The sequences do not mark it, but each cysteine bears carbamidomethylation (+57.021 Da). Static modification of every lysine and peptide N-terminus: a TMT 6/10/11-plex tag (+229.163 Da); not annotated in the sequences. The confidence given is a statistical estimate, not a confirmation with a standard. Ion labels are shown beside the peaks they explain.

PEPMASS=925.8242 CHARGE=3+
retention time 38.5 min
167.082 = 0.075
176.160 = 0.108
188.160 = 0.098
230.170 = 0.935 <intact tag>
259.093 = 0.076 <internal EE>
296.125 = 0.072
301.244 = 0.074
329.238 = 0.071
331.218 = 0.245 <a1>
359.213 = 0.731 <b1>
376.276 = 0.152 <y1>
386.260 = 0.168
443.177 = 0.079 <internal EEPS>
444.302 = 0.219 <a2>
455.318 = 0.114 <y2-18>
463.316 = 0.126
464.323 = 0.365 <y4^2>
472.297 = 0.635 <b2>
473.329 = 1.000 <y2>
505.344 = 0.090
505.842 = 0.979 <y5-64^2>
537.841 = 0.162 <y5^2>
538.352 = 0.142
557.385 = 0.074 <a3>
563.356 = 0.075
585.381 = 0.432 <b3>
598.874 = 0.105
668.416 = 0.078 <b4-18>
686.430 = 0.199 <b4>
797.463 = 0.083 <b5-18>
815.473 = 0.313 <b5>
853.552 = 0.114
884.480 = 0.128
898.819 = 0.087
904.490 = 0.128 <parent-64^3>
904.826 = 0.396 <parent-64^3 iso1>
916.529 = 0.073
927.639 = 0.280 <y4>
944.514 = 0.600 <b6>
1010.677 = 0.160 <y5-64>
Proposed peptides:
* EIITEEPSEEEADM(+15.99)PKPK - 0.99
PTMs: oxidation on M14
Elemental formula: C112[13C]12H202N23[15N]3O42S
Theoretical neutral mass: 2774.4504 Da
Share of listed intensity explained: 84%
Cleavages seen: 10 of 17
Protein match: Nucleolar RNA helicase 2 (Ddx21, Q9JIK5)
Observed mass: 2774.451 Da
Residues the ladder does not order: P7-D13, P15-K16

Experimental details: In terms of species, the sample is from Mus musculus. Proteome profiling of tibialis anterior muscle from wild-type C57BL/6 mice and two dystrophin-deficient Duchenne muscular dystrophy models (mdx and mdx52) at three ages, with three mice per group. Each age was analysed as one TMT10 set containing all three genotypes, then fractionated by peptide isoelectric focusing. Sample conditions: strain: C57BL/6 background; material: tibialis anterior muscle; health: mixed: healthy and Duchenne muscular dystrophy models; time: 16 weeks of age; multiplexed genotypes: wild type, mdx, mdx52 (3 mice each); fraction: IEF fraction 25. Digested with trypsin. The measurements used Q Exactive as the mass spectrometer and HCD for fragmentation.